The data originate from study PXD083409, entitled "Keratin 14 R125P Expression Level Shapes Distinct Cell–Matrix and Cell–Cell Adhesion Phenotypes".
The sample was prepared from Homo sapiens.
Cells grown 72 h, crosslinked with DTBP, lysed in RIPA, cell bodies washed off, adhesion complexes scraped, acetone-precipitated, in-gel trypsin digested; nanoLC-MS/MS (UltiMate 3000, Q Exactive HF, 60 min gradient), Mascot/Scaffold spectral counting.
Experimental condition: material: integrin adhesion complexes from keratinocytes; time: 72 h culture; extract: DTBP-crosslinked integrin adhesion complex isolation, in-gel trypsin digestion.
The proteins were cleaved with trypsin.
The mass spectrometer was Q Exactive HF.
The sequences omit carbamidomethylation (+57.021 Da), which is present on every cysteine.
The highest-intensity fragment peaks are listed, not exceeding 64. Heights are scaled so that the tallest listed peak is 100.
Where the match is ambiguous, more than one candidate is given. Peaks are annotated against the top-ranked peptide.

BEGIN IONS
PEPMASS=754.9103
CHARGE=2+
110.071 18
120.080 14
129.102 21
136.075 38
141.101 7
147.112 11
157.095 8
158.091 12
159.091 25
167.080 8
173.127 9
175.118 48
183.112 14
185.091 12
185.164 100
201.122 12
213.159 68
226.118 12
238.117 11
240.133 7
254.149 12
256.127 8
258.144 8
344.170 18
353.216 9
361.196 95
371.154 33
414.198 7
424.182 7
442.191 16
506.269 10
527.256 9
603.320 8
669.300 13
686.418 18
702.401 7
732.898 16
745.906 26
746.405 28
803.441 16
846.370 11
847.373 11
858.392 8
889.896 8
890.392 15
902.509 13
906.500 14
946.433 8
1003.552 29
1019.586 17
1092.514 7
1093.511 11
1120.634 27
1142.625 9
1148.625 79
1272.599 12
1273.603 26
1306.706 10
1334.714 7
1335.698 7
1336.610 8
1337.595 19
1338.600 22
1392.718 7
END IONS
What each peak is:
* 175.118 = y1 +R
* 361.196 = y2 +W
* 603.320 = y4 +LE
* 803.441 = y6 +TV
* 902.509 = y7 +V
* 1003.552 = y8 +T
* 506.269 = b4
* 906.500 = b8
* 1019.586 = b9 +L
* 1148.625 = b10 +E
* 1334.714 = b11 +W
* 158.091 = y1-NH3
* 344.170 = y2-NH3
* 1142.625 = y9-NH3
* 1392.718 = y11-NH3
* 1120.634 = a10
* 1306.706 = a11
* 745.906 = precursor-H2O²⁺
* 746.405 = precursor-NH3²⁺
* 173.127 = internal TV-CO
* 183.112 = internal TV-H2O
* 185.164 = internal VL-CO
* 201.122 = internal TV
* 213.159 = internal VL
* 136.075 = imm Y
* 159.091 = imm W
Sequence: VSYRTVTVLEWR (prob. 90%)
Modifications: none
Monoisotopic mass: 1507.8147 Da
Error: -5.7 ppm
Bonds covered: 7 of 11
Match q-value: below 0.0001
Protein: Collagen alpha-1(XXVI) chain (COL26A1, Q96A83)
Species: Homo sapiens
Order not fixed by the main ion series: V1-R4, T7-V8